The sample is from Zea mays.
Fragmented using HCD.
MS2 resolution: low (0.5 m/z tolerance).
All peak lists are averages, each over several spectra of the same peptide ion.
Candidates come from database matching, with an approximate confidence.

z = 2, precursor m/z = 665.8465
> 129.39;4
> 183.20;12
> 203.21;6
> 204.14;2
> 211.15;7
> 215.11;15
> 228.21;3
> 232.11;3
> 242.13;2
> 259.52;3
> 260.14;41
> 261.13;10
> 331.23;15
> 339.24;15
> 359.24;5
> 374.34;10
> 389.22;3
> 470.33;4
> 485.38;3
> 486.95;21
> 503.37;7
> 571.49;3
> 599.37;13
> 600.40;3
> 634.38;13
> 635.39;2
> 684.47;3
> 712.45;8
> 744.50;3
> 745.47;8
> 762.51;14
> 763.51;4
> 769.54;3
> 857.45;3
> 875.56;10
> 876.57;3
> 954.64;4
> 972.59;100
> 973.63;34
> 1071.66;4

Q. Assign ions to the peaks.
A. 232.11 is a3, 242.13 is b3-18, 260.14 is b3, 331.23 is a4, 359.24 is b4, 374.34 is y4, 485.38 is y5-18, 486.95 is y9^2, 503.37 is y5, 634.38 is y6, 635.39 is y6 iso1, 744.50 is y7-18, 745.47 is y7-17, 762.51 is y7, 763.51 is y7 iso1, 857.45 is y8-18, 875.56 is y8, 876.57 is y8 iso1, 954.64 is y9-18, 972.59 is y9, 973.63 is y9 iso1, 1071.66 is y10

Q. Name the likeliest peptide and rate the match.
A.
1) AGMVPLQMELGGK, 99%

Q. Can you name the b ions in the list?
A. b3 and b4.

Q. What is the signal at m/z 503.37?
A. Peak at m/z 503.37, assigned y5: the last 5 residues (ELGGK), charge 1+.

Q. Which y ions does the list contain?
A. y4, y5, y6, y7, y8, y9 and y10.

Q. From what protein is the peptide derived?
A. NADP-dependent glyceraldehyde-3-phosphate dehydrogenase (GPN1, Q43272), residues 258 to 270.